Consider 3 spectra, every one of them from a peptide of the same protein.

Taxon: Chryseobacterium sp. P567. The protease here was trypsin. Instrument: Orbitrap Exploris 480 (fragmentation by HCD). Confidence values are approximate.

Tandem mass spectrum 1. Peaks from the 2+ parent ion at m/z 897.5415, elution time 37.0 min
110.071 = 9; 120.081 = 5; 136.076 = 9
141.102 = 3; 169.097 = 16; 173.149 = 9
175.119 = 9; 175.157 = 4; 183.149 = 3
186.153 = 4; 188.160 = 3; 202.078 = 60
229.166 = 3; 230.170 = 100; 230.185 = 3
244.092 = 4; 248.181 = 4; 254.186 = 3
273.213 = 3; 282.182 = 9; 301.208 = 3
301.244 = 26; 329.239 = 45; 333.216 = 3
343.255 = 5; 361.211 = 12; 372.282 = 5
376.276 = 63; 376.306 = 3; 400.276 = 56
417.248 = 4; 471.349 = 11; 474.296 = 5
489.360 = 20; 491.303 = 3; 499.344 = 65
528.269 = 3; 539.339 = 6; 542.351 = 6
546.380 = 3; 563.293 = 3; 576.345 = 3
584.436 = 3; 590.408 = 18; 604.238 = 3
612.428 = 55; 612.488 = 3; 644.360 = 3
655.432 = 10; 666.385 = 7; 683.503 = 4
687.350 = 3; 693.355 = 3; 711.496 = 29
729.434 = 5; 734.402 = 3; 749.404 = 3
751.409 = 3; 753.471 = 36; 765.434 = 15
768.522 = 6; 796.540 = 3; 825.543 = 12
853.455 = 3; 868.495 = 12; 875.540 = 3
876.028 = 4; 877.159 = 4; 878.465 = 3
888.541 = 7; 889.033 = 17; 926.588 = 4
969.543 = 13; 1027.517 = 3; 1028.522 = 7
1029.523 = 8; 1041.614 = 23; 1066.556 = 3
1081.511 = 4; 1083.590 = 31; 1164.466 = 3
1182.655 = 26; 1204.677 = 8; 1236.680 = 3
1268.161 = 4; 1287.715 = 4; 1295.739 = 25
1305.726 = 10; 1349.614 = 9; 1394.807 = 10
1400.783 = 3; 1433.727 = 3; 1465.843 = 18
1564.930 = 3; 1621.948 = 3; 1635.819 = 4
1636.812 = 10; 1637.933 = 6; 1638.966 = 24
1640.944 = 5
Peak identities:
| m/z | ion |
|---|---|
| 136.076 | imm(Y) |
| 230.170 | whole tag |
| 301.244 | a1 |
| 329.239 | b1 |
| 372.282 | a2 |
| 376.276 | y1 |
| 400.276 | b2 |
| 471.349 | a3 |
| 489.360 | y2 |
| 499.344 | b3 |
| 584.436 | a4 |
| 590.408 | y3 |
| 612.428 | b4 |
| 683.503 | a5 |
| 711.496 | b5 |
| 753.471 | y4 |
| 825.543 | b6 |
| 868.495 | y5 |
| 888.541 | precursor-H2O^2 |
| 889.033 | precursor-NH3^2 |
| 926.588 | b7 |
| 969.543 | y6 |
| 1041.614 | b8 |
| 1066.556 | y7-NH3 |
| 1083.590 | y7 |
| 1182.655 | y8 |
| 1204.677 | b9 |
| 1287.715 | b10-H2O |
| 1295.739 | y9 |
| 1305.726 | b10 |
| 1394.807 | y10 |
| 1465.843 | y11 |
Leading candidate: (tmt)-VAVLVNTDYTIK(tmt) [near certain, 99%]

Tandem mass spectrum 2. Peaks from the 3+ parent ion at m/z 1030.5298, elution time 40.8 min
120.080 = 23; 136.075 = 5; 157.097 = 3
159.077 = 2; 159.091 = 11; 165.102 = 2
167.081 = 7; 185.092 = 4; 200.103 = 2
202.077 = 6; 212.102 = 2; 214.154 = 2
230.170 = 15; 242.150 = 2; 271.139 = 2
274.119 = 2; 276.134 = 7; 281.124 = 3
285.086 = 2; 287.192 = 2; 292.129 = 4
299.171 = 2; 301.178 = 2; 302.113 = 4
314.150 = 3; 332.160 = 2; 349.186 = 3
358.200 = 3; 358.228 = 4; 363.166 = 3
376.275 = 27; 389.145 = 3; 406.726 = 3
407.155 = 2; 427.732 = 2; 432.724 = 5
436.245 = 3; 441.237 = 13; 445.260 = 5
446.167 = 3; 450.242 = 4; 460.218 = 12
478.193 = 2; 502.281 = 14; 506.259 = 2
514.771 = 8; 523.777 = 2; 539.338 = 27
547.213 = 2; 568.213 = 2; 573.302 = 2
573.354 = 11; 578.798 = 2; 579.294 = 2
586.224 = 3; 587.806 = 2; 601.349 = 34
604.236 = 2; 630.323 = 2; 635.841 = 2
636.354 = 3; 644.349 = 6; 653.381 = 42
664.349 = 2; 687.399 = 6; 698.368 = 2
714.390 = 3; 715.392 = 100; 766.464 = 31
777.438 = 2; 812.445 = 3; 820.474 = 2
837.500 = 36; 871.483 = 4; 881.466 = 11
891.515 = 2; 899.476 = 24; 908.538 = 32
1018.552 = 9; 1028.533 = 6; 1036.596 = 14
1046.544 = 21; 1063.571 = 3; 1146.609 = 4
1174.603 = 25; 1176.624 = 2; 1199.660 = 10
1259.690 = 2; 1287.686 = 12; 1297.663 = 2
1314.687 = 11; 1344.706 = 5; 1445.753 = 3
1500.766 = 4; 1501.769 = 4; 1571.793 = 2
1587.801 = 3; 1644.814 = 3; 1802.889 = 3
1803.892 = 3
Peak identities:
| m/z | ion |
|---|---|
| 120.080 | imm(F) |
| 136.075 | imm(Y) |
| 157.097 | internal-GV |
| 159.077 | internal-AS |
| 159.091 | imm(W) |
| 167.081 | internal-PS-H2O |
| 185.092 | internal-PS |
| 200.103 | internal-QA |
| 212.102 | internal-NP |
| 214.154 | internal-QL-CO |
| 230.170 | whole tag |
| 242.150 | internal-QL |
| 271.139 | internal-GVN |
| 274.119 | internal-SW |
| 276.134 | internal-FQ |
| 287.192 | b1 |
| 292.129 | internal-YQ |
| 299.171 | internal-QLG |
| 302.113 | internal-WD |
| 314.150 | internal-PSF-H2O |
| 332.160 | internal-PSF |
| 358.228 | b2 |
| 363.166 | internal-SFQ |
| 376.275 | y1 |
| 389.145 | internal-SWD |
| 407.155 | internal-DYQ |
| 445.260 | b3 |
| 446.167 | internal-GSWD |
| 460.218 | internal-PSFQ |
| 478.193 | internal-DYQA |
| 502.281 | b4 |
| 539.338 | y2 |
| 573.302 | internal-PSFQL |
| 573.354 | a5 |
| 601.349 | b5 |
| 630.323 | internal-PSFQLG |
| 636.354 | y3-NH3 |
| 653.381 | y3 |
| 687.399 | a6 |
| 698.368 | b6-NH3 |
| 715.392 | b6 |
| 766.464 | y4 |
| 812.445 | b7 |
| 820.474 | y5-NH3 |
| 837.500 | y5 |
| 871.483 | a8 |
| 881.466 | b8-H2O |
| 891.515 | y6-NH3 |
| 899.476 | b8 |
| 908.538 | y6 |
| 1018.552 | a9 |
| 1028.533 | b9-H2O |
| 1036.596 | y7 |
| 1046.544 | b9 |
| 1146.609 | a10 |
| 1174.603 | b10 |
| 1199.660 | y8 |
| 1259.690 | a11 |
| 1287.686 | b11 |
| 1297.663 | y9-NH3 |
| 1314.687 | y9 |
| 1344.706 | b12 |
| 1445.753 | b13 |
| 1500.766 | y10 |
| 1501.769 | y10 M+1 |
| 1571.793 | b15-H2O |
| 1587.801 | y11 |
| 1644.814 | y12 |
| 1802.889 | y14 |
| 1803.892 | y14 M+1 |
Leading candidate: (tmt)-GASGVNPSFQLGTGSWDYQAALNYK(tmt) [near certain, 99%]

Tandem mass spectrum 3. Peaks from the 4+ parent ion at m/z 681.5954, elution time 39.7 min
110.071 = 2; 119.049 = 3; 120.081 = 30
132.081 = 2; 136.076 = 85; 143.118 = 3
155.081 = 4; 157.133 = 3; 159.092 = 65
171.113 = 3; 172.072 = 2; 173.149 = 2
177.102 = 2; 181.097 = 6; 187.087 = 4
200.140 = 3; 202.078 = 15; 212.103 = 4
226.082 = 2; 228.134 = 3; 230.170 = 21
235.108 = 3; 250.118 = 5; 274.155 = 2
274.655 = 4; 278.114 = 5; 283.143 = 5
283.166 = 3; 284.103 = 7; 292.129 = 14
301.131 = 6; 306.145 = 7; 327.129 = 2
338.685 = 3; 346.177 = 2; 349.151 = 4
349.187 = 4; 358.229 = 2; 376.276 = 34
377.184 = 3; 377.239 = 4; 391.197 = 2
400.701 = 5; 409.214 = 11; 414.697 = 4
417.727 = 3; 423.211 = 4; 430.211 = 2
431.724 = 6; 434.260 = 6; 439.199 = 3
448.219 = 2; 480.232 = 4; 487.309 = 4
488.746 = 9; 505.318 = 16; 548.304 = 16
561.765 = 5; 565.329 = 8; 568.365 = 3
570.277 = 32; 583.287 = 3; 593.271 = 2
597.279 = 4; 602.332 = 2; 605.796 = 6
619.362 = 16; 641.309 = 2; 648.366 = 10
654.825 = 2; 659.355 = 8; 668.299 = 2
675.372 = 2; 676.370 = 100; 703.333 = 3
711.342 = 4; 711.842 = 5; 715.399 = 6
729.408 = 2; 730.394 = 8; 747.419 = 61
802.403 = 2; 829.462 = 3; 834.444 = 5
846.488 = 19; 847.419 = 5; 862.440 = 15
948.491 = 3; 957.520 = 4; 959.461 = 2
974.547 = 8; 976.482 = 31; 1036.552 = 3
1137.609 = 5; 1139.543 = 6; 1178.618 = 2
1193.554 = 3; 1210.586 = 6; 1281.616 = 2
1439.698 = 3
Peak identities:
| m/z | ion |
|---|---|
| 120.081 | imm(F) |
| 136.076 | imm(Y) |
| 143.118 | internal-VA-CO |
| 159.092 | imm(W) |
| 171.113 | internal-VA |
| 172.072 | internal-GN |
| 200.140 | internal-QV-CO |
| 228.134 | internal-QV |
| 230.170 | whole tag |
| 235.108 | internal-YA |
| 250.118 | internal-NY-CO |
| 278.114 | internal-NY |
| 292.129 | internal-YQ |
| 301.131 | internal-WN |
| 306.145 | internal-YAA |
| 349.151 | internal-NYA |
| 376.276 | y1 |
| 377.184 | internal-ATGF |
| 377.239 | b1 |
| 391.197 | internal-YQV |
| 434.260 | b2 |
| 439.199 | internal-FYQ |
| 487.309 | y2-H2O |
| 505.318 | y2 |
| 548.304 | b3 |
| 602.332 | y3-NH3 |
| 619.362 | y3 |
| 659.355 | y4-NH3 |
| 729.408 | y5-H2O |
| 730.394 | y5-NH3 |
| 747.419 | y5 |
| 829.462 | y6-NH3 |
| 834.444 | a5 |
| 846.488 | y6 |
| 862.440 | b5 |
| 948.491 | a6 |
| 957.520 | y7-NH3 |
| 959.461 | b6-NH3 |
| 974.547 | y7 |
| 976.482 | b6 |
| 1137.609 | y8 |
| 1139.543 | b7 |
| 1193.554 | b8-NH3 |
| 1210.586 | b8 |
| 1281.616 | b9 |
| 1439.698 | b11 |
Leading candidate: (tmt)-FGNQWNYAATGFYQVAGNEK(tmt) [near certain, 99%]

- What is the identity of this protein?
  Transporter (EU348_12580, A0A411DNV3, Chryseobacterium indologenes).

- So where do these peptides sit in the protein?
  GASGVNPSFQLGTGSWDYQAALNYK (168-192), VAVLVNTDYTIK (198-209), FGNQWNYAATGFYQVAGNEK (218-237).

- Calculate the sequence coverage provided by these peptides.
  57 of 315 residues (18%).